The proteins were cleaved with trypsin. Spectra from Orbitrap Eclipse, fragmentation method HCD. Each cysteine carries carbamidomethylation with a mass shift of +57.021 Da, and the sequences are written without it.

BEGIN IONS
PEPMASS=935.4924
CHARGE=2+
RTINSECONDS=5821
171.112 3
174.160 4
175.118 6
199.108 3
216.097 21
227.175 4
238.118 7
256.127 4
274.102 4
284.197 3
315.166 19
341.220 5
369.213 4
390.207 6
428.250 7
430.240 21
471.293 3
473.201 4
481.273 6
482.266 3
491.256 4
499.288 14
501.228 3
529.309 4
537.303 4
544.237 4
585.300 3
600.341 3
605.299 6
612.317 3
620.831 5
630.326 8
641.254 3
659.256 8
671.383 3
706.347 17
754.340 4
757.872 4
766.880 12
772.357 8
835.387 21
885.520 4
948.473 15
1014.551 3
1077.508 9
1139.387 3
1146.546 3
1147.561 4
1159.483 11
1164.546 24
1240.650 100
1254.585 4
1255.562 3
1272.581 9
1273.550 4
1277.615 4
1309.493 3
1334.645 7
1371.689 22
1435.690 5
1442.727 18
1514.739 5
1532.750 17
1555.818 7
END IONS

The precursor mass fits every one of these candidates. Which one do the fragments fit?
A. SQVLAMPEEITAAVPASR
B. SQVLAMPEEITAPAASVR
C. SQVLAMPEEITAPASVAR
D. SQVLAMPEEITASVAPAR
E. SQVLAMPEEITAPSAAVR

A = SQVLAMPEEITAAVPASR.

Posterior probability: 99%
Fragment ions: int. AV (171.112); y1 (175.118); b2 (216.097); int. PAS-H2O (238.118); int. PAS (256.127); int. VLA (284.197); b3 (315.166); int. QVL (341.220); b4 (428.250); y4 (430.240); a5 (471.293); b5-H2O (481.273); b5-NH3 (482.266); b5 (499.288); y5 (529.309); y6 (600.341); b6-H2O (612.317); y12^2 (620.831); b6 (630.326); y7 (671.383); y9 (885.520); y10 (1014.551); y12 (1240.650); y13 (1371.689); y14 (1442.727); y15 (1555.818)
Looks chimeric with: TGDAQADIGSQDLPTGLSELETNTSQR/3 at m/z 935.44, with b3 (274.102); y3 (390.207); b5 (473.201); y4 (491.256); b6 (544.237); y5 (605.299); y6 (706.347); y7 (835.387); y8 (948.473); y9 (1077.508); b12 (1159.483); y10 (1164.546); y12 (1334.645); y13 (1435.690); y14 (1532.750)